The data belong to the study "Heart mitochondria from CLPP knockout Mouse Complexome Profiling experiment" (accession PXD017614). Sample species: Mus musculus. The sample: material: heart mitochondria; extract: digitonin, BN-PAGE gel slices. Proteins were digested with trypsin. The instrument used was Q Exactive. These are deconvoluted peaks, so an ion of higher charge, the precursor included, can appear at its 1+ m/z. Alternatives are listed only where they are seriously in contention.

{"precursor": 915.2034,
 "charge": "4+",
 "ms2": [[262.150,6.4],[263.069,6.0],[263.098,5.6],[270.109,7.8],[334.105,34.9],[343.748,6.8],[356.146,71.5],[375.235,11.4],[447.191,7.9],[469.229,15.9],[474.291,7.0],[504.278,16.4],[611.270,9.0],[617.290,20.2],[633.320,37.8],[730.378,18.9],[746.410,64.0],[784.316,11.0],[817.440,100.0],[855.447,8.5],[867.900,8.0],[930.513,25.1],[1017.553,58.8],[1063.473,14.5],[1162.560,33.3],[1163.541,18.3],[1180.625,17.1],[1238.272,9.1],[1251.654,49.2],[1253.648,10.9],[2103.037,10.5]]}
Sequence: M(+15.99)GELGLLAM(+15.99)DVPEELSGAGLDYLAYSIALEEISR
Reliability: highly likely, 90%
Other candidates: none close
Mods: oxidation on M1 and oxidation on M9
Chemical formula: C160H257N37O56S2
Calculated mass: 3656.7841 Da
Error: +0.1 ppm
Matched intensity: 86%
Bond coverage: 16 of 33
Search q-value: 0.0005
Protein match: Short-chain specific acyl-CoA dehydrogenase, mitochondrial (Acads, Q07417)
Residues: 74-107
Organism: Mus musculus
Observed mass: 3656.784 Da
Explained peaks: 262.150 (y2), 263.069 (int M(+15.99)D), 270.109 (b3-CH4SO), 334.105 (b3), 356.146 (int PEE), 375.235 (y3), 447.191 (b4), 469.229 (int PEEL), 504.278 (y4), 617.290 (b6), 633.320 (y5), 730.378 (b7), 746.410 (y6), 817.440 (y7), 930.513 (y8), 1017.553 (y9), 1063.473 (b10), 1162.560 (b11), 1180.625 (y10), 1251.654 (y11)